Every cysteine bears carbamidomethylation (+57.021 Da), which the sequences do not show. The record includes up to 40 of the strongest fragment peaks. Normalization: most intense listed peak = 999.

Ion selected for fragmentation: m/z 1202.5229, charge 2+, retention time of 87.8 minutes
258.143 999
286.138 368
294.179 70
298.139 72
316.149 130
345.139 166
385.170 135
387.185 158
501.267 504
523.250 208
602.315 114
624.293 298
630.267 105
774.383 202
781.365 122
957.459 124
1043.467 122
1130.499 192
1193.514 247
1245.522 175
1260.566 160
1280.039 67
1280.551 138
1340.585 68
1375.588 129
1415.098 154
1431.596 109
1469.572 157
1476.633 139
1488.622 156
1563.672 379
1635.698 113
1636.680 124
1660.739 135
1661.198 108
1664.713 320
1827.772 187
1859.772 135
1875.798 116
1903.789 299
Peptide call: DISFNYTSTDTSDFSVTPTANV, carrying a sodium ion in place of a proton (+21.982 Da) at an undetermined site, probability 0.90
Species: Phaeodactylum tricornutum
Observed mass: 2403.031 Da
Fragment assignments:
258.143 999 ?
286.138 368 y3-NH3
294.179 70 ?
298.139 72 b3-H2O
316.149 130 b3
345.139 166 ?
385.170 135 ?
387.185 158 y4-NH3
501.267 504 y5
523.250 208 ?
602.315 114 y6
624.293 298 ?
630.267 105 ?
774.383 202 ?
781.365 122 ?
957.459 124 ?
1043.467 122 ?
1130.499 192 ?
1193.514 247 precursor-H2O++
1245.522 175 b11
1260.566 160 y12
1280.039 67 ?
1280.551 138 ?
1340.585 68 ?
1375.588 129 y13
1415.098 154 ?
1431.596 109 ?
1469.572 157 b13
1476.633 139 y14
1488.622 156 ?
1563.672 379 y15
1635.698 113 ?
1636.680 124 ?
1660.739 135 ?
1661.198 108 ?
1664.713 320 y16
1827.772 187 y17
1859.772 135 ?
1875.798 116 ?
1903.789 299 b17

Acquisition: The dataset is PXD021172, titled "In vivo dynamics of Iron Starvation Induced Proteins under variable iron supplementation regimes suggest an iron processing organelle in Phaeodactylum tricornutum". The sample was prepared from Phaeodactylum tricornutum. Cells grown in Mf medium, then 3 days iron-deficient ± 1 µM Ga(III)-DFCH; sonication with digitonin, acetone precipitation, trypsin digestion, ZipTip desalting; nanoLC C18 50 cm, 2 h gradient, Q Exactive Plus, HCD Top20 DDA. Sample conditions: material: cells. The protease here was trypsin. Recorded on Q Exactive Plus.